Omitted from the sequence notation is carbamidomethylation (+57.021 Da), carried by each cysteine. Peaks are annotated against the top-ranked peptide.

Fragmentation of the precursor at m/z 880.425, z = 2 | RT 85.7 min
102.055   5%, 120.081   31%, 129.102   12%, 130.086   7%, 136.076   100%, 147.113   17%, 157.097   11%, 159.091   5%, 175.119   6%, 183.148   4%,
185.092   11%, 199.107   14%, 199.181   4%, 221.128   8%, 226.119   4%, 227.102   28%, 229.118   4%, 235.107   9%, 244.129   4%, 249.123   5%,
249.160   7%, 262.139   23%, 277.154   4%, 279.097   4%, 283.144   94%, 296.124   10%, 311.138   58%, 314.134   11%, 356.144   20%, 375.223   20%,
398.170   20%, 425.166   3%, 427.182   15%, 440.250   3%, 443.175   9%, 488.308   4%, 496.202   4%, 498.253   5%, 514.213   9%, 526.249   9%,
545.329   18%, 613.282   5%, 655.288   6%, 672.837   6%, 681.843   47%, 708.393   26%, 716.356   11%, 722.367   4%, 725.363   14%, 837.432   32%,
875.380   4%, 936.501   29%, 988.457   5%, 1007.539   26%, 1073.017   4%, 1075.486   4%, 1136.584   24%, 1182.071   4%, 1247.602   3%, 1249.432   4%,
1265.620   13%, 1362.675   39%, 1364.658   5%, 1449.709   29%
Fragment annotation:
- 147.11: y1+
- 262.14: y2+
- 375.22: y3+
- 488.31: y4+
- 545.33: y5+
- 708.39: y6+
- 837.43: y7+
- 936.50: y8+
- 1007.54: y9+
- 1136.58: y10+
- 1265.62: y11+
- 1362.68: y12+
- 681.84: y12++
- 1449.71: y13+
- 725.36: y13++
- 311.14: b2+
- 398.17: b3+
- 129.10: y1-H2O+
- 130.09: y1-NH3+
- 244.13: y2-H2O+
- 1247.60: y11-H2O+
- 672.84: y12-H2O++
- 716.36: y13-H2O++
- 283.14: a2+
- 157.10: internal SP-CO
- 185.09: internal SP
- 199.11: internal PE-CO
- 227.10: internal PE
- 229.12: internal VE
- 235.11: internal FS
- 296.12: internal SPE-H2O
- 314.13: internal SPE
- 356.14: internal PEE
- 427.18: internal PEEA
- 443.18: internal SPEE
- 526.25: internal PEEAV
- 655.29: internal PEEAVE
- 102.06: immonium E
- 120.08: immonium F
- 136.08: immonium Y
Peptide candidates:
1. YFSPEEAVEYGIIDK (confidence 0.99)
Modified residues: none | Elemental formula: C82H118N16O27 | Calculated mass: 1758.8352 Da | Explained intensity: 89% | Cleavages seen: 13 of 14 | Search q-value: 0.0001 | Measured neutral mass: 1758.835 Da

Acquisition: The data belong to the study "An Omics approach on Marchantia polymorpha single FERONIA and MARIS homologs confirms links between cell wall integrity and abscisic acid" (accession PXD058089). This sample is of Marchantia polymorpha origin. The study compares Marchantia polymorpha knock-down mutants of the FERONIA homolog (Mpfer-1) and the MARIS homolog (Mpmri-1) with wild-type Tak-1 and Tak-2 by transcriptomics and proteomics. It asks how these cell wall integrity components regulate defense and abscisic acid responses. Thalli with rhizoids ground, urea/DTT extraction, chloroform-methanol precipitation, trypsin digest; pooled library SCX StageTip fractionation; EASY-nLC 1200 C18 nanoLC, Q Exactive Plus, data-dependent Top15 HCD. The sample: run type: fraction series; material: thallus with rhizoids; pooled conditions: Tak-1, Tak-2, Mpfer-1, Mpmri-1; extract: strong cation exchange fractionation; fraction: SCX fraction 7. Digestion protease: trypsin. The spectra come from Q Exactive Plus, and fragmentation was by HCD.